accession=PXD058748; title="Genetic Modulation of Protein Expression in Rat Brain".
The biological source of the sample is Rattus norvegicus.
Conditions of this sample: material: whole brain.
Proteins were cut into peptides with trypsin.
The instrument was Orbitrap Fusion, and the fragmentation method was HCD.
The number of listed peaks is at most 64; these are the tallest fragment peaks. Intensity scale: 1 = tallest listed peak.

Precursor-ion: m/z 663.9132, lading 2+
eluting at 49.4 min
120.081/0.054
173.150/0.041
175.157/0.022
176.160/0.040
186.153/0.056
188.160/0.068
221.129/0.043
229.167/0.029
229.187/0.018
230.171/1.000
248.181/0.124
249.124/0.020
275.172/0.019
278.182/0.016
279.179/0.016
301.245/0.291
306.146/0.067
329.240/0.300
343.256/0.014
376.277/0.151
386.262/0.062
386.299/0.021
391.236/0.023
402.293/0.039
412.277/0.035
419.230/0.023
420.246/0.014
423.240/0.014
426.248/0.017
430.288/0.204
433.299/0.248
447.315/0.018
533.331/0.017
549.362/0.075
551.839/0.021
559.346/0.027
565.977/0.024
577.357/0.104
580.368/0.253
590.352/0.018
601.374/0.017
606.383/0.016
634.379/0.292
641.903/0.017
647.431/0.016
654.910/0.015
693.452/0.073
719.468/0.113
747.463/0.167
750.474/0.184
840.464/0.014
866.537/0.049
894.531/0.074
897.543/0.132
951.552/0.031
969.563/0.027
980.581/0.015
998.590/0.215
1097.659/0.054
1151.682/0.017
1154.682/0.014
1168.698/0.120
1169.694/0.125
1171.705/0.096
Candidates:
1) [TMT6plex]-VTFGLFGK[TMT6plex], 99%
PTMs: a TMT 6/10/11-plex tag on the N-terminus and a TMT 6/10/11-plex tag on K8; Theoretical neutral mass: 1325.8113 Da; Precursor error: +0.4 ppm; Explained intensity: 78%; Cleavages seen: 7 of 7; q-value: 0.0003
Peak labels: y1 at 376.277 | y2 at 433.299 | y3 at 580.368 | y4 at 693.452 | y5 at 750.474 | y6 at 897.543 | y7 at 998.590 | b1 at 329.240 | b2 at 430.288 | b3 at 577.357 | b4 at 634.379 | b5 at 747.463 | b6 at 894.531 | b7 at 951.552 | y7-H2O at 980.581 | b2-H2O at 412.277 | b3-H2O at 559.346 | a1 at 301.245 | a2 at 402.293 | a3 at 549.362 | a4 at 606.383 | a5 at 719.468 | a6 at 866.537 | precursor-H2O++ at 654.910 | internal TF-CO at 221.129 | internal TF at 249.124 | internal TFG at 306.146 | internal TFGL at 419.230 | F immonium at 120.081 | cleaved tag at 230.171